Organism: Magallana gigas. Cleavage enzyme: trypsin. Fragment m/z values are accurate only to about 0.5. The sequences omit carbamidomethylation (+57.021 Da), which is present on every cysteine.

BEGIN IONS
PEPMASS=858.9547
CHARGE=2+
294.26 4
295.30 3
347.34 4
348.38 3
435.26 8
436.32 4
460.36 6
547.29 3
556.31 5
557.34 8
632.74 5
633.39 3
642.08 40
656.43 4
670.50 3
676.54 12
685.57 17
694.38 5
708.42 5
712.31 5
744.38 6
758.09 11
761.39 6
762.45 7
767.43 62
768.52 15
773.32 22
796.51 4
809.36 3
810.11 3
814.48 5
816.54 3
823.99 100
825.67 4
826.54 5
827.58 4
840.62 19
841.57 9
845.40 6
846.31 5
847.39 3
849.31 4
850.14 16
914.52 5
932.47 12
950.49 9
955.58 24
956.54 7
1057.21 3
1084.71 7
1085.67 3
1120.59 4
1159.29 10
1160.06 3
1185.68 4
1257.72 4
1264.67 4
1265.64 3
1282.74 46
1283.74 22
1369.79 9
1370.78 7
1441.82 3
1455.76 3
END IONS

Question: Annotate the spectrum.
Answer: 347.34 = y3 +AEK | 460.36 = y4 +L | 670.50 = y6 +PI | 767.43 = y7 +P | 955.58 = y9 +TS | 1084.71 = y10 +E | 1185.68 = y11 +T | 1282.74 = y12 +P | 642.08 = y12^2 | 1369.79 = y13 +S | 685.57 = y13^2 | 435.26 = b4 | 633.39 = b6 +PT | 762.45 = b7 +E | 950.49 = b9 +TS | 1257.72 = b12 +PPI | 1370.78 = b13 +L | 1441.82 = b14 +A | 556.31 = y5-17 | 1264.67 = y12-18 | 676.54 = y13-18^2 | 758.09 = y14-18^2 | 744.38 = b7-18 | 845.40 = b8-18 | 932.47 = b9-18 | 850.14 = precursor-18^2 | 768.52 = y7 isotope | 956.54 = y9 isotope | 1085.67 = y10 isotope | 1283.74 = y12 isotope

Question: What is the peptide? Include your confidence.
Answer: IAYSPTETSPPILAEK
Estimated confidence: 99%
Not ruled out: nothing close

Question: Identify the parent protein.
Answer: P-type Cu(+) transporter (CGI_10013657, K1PPD4), residues 129 to 144; the same sequence is also encoded elsewhere (other genes: 3).